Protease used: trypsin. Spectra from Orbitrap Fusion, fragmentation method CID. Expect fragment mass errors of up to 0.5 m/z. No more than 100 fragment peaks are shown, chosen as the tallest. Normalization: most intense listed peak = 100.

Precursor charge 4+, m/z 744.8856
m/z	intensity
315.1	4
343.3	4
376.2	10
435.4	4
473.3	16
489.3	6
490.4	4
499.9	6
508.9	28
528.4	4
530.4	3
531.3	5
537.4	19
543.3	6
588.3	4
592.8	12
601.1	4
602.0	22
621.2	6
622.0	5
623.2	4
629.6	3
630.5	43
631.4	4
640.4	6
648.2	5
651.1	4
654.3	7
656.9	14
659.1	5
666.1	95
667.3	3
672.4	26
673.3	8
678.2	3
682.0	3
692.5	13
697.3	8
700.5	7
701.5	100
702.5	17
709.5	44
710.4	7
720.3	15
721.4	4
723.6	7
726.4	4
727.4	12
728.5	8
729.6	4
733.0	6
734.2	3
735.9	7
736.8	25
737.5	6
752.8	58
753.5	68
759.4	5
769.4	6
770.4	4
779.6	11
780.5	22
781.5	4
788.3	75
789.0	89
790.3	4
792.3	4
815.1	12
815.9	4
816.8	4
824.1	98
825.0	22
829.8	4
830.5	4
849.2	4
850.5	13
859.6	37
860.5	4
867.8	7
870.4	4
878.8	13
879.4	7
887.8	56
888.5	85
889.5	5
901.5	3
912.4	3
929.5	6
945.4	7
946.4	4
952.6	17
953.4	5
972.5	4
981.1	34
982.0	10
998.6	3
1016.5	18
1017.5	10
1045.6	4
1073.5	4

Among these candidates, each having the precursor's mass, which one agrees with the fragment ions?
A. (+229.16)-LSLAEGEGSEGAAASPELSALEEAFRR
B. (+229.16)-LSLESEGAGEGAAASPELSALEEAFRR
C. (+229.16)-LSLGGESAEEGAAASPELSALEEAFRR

Choose B, (+229.16)-LSLESEGAGEGAAASPELSALEEAFRR.

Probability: 0.99
Marked peaks: 701.5 b13^2+; 824.1 y15^2+; 888.5 b6; 788.3 y14^2+; 752.8 y13^2+; 887.8 y17^2+; 709.5 y12^2+; 630.5 b11^2+; 859.6 y16^2+; 981.1 y19^2+; 508.9 b8^2+; 672.4 b4; 736.8 b14^2+; 780.5 b15^2+; 602.0 b10^2+; 537.4 b9^2+; 1016.5 b8 or y20^2+; 952.6 y18^2+; 692.5 b13-H2O^2+; 878.8 y26^3+ or y17-H2O^2+; 850.5 y16-H2O^2+; 815.1 y15-H2O^2+; 673.3 b4 isotope; 945.4 b7; 543.3 b3; 889.5 b6 isotope; 759.4 b5; 946.4 b7 isotope; 1073.5 b9; 343.3 b1